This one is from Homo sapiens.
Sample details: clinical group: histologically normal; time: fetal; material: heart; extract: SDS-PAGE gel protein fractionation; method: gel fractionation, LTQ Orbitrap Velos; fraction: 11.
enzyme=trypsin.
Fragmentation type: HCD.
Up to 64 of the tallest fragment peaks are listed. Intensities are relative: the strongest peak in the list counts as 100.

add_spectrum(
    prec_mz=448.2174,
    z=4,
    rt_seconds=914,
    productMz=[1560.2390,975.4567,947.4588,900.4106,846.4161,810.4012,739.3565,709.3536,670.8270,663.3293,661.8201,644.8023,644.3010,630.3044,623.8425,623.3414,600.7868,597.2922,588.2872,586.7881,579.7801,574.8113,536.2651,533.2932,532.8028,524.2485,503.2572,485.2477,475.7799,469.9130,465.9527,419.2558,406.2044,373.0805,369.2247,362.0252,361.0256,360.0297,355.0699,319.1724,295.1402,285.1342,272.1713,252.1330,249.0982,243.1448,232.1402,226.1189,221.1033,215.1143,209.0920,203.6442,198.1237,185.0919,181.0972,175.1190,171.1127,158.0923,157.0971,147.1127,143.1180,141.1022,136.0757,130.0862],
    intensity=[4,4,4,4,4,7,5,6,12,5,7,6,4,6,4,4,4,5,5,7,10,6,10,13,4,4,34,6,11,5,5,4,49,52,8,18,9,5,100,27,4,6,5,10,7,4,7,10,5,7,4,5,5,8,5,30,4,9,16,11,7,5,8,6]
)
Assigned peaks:
y1 175.1190
y2 232.1402
y3 319.1724
y4 406.2044
y5 503.2572
y5²⁺ 252.1330
y9 900.4106
y11²⁺ 597.2922
y12²⁺ 670.8270
y13²⁺ 739.3565
b2 185.0919
b10²⁺ 579.7801
b11²⁺ 644.3010
y1-NH3 158.0923
y2-NH3 215.1143
y5-H2O 485.2477
y11-H2O²⁺ 588.2872
y12-H2O²⁺ 661.8201
b3-H2O 295.1402
a2 157.0971
b11²⁺ isotope 644.8023
Top hit: SPQHFHRPGNEPSSGR (0.99)
Calculated mass: 1788.8404 Da
Error: +0.0 ppm
Explained intensity: 39%
Cleavages seen: 11 of 15
Species: Homo sapiens
Precursor neutral mass: 1788.840 Da
Stretches of unproven order: S1-P2, H6-R7, P8-N10